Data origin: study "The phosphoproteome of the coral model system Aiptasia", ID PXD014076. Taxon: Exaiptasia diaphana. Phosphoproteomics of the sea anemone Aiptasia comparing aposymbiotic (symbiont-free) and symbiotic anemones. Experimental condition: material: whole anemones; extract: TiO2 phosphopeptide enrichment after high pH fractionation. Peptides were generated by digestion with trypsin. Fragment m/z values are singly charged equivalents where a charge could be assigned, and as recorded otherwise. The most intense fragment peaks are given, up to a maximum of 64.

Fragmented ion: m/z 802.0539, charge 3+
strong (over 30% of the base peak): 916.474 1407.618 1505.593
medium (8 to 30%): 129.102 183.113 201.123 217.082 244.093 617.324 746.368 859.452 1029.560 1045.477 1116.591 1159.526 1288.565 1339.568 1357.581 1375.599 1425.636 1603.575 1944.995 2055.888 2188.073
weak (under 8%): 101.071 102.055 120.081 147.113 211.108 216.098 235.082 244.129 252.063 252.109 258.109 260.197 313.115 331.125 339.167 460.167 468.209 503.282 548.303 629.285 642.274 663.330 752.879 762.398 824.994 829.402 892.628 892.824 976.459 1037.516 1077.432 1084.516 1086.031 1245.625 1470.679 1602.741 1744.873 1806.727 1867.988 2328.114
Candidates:
#1 TDNESLKQENESLGLENNELK (0.99)
Theoretical neutral mass: 2403.1401 Da; Precursor error: -0.1 ppm; Intensity explained: 62%; Bond coverage: 15 of 20; Observed mass: 2403.140 Da; Order taken from the database: T1-D2, S5-L6, K7-E9, N18-E19
Peak labels: 101.071 -> immonium Q | 102.055 -> immonium E | 129.102 -> y1-H2O | 147.113 -> y1 | 183.113 -> internal SL-H2O | 201.123 -> internal SL | 216.098 -> internal NE-CO | 217.082 -> b2 | 244.093 -> internal NE | 258.109 -> internal QE | 260.197 -> y2 | 313.115 -> b3-H2O | 331.125 -> b3 | 460.167 -> b4 | 503.282 -> y4 | 617.324 -> y5 | 642.274 -> b6-H2O | 746.368 -> y6 | 859.452 -> y7 | 916.474 -> y8 | 1029.560 -> y9 | 1037.516 -> y18²⁺ | 1045.477 -> b9 | 1086.031 -> y19-NH3²⁺ | 1116.591 -> y10 | 1159.526 -> b10 | 1245.625 -> y11 | 1288.565 -> b11 | 1357.581 -> b12-H2O | 1375.599 -> b12 | 1470.679 -> b13-H2O | 1744.873 -> y15 | 1944.995 -> y17 | 2188.073 -> y19